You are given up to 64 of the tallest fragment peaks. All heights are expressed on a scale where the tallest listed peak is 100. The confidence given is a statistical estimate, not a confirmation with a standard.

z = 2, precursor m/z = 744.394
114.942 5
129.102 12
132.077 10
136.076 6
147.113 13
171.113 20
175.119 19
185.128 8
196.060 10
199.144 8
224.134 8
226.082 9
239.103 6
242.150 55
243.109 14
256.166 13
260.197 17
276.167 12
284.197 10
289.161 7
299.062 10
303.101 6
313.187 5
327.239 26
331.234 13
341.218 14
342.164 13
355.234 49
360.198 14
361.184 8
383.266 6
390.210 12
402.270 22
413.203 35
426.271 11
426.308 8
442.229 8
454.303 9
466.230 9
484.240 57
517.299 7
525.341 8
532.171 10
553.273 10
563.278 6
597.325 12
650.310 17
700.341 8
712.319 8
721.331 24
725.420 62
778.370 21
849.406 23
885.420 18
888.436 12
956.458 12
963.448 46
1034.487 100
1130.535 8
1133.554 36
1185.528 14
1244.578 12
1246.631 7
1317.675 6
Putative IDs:
1. VAALVANAQSSAETR	very strong
Theoretical neutral mass: 1486.7740 Da | Share of listed intensity explained: 46% | Bond coverage: 11 of 14 | Observed mass: 1486.773 Da | Order not shown by the fragments: V1-A2, S11-E13
Ions assigned:
171.113: b2
175.119: y1
185.128: AL internal
242.150: b3
256.166: AAL internal
276.167: y2
284.197: ALV internal
327.239: a4
355.234: b4
426.308: a5
454.303: b5
525.341: b6
563.278: y5
650.310: y6
778.370: y7
849.406: y8
963.448: y9
1034.487: y10
1133.554: y11
1246.631: y12
1317.675: y13

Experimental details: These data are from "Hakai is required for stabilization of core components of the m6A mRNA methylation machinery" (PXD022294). The sample comes from Drosophila melanogaster. Conditions of this sample: strain: S2R+; material: cells; genotype: control knockdown (lacZ dsRNA). enzyme=trypsin. Tandem mass spectra were obtained on Q Exactive Plus by means of HCD fragmentation.